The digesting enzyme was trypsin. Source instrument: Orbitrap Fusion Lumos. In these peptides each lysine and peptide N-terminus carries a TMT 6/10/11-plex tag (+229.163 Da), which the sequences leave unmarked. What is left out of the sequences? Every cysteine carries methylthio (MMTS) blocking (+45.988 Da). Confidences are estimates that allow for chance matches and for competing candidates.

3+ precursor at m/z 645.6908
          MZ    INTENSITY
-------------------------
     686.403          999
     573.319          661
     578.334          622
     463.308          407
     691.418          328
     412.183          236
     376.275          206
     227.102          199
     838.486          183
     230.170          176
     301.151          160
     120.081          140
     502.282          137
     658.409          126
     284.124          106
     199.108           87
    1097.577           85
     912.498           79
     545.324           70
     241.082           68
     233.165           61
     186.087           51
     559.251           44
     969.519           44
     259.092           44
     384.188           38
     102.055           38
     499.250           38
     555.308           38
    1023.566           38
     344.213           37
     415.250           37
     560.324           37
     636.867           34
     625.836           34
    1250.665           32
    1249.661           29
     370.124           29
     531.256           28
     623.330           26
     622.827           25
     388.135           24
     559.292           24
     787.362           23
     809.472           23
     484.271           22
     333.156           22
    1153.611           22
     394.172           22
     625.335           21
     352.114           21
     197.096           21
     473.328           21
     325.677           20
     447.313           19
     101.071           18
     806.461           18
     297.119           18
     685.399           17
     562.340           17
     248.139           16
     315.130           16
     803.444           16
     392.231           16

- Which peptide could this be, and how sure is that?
  - NASAIPEGQFIDSK	0.99

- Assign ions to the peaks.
  101.071 → imm. Q
102.055 → imm. E
120.081 → imm. F
186.087 → int. GQ
199.108 → int. PE-CO
227.102 → int. PE
230.170 → tag ion
284.124 → int. PEG
297.119 → int. EGQ-H2O
315.130 → int. EGQ
333.156 → int. GQF
344.213 → b1
376.275 → y1
412.183 → int. PEGQ
415.250 → b2
463.308 → y2
484.271 → b3-H2O
502.282 → b3
545.324 → a4
555.308 → b4-H2O
559.251 → int. PEGQF
560.324 → y3-H2O
573.319 → b4
578.334 → y3
625.335 → y9²⁺
658.409 → a5
686.403 → b5
691.418 → y4
838.486 → y5
912.498 → b7
969.519 → b8
1023.566 → y7
1097.577 → b9
1249.661 → y9
1250.665 → y9 isotope

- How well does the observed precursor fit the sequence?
  The error is -0.5 ppm relative to the theoretical m/z of 645.6911.

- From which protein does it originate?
  Myosin-3 (Myh3, P13541), residues 727 to 740; it is shared, with other genes numbering 4.

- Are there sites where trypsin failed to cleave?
  None.

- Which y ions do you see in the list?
  y1, y2, y3, y4, y5, y7 and y9.